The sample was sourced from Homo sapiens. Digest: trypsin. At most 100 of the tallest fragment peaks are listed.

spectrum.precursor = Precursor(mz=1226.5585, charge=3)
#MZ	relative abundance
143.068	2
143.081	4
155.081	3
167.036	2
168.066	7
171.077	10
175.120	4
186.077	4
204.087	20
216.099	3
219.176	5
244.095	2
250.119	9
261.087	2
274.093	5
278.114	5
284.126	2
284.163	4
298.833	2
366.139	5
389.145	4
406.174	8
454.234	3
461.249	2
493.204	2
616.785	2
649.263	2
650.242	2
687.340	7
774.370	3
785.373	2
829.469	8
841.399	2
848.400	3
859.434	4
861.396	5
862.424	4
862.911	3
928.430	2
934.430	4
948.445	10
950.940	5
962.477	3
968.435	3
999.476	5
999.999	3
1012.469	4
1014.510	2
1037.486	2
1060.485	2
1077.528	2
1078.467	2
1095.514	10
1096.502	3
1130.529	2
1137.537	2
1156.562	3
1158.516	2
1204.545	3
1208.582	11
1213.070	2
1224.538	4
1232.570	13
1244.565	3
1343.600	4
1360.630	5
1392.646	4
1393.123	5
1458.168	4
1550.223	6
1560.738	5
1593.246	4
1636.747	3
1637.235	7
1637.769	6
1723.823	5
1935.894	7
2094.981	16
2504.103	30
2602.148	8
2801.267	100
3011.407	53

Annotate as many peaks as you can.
[(175.12, "y1 +R"), (461.25, "y4 +SQA"), (687.34, "y6 +PE"), (774.37, "y7 +S"), (861.40, "y8 +S"), (948.45, "y9 +S"), (1095.51, "y10 +F"), (1232.57, "y11 +H"), (616.79, "y11(2+)"), (1360.63, "y12 +Q"), (1560.74, "y14 +SL"), (1723.82, "y15 +Y"), (1935.89, "y17 +PD"), (968.44, "y17(2+)"), (2504.10, "y23"), (2801.27, "y26 +PTV"), (3011.41, "y28 +PL"), (1593.25, "y30(2+) +SS"), (1636.75, "y31(2+) +S"), (278.11, "b2 +NY"), (406.17, "b3 +Q"), (493.20, "b4 +S"), (1078.47, "y10-NH3"), (1343.60, "y12-NH3"), (1392.65, "y26-NH3(2+)"), (261.09, "b2-NH3"), (389.15, "b3-NH3"), (649.26, "b6-H2O"), (650.24, "b6-NH3"), (1156.56, "b11-H2O"), (1637.77, "b16-H2O"), (250.12, "a2"), (216.10, "int QS"), (1637.24, "y31(2+) M+1")]

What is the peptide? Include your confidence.
NYQSSSPLPTVGSSYSSPDYSLQHFSSSPESQAR (confident)

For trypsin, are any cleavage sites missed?
Zero missed sites.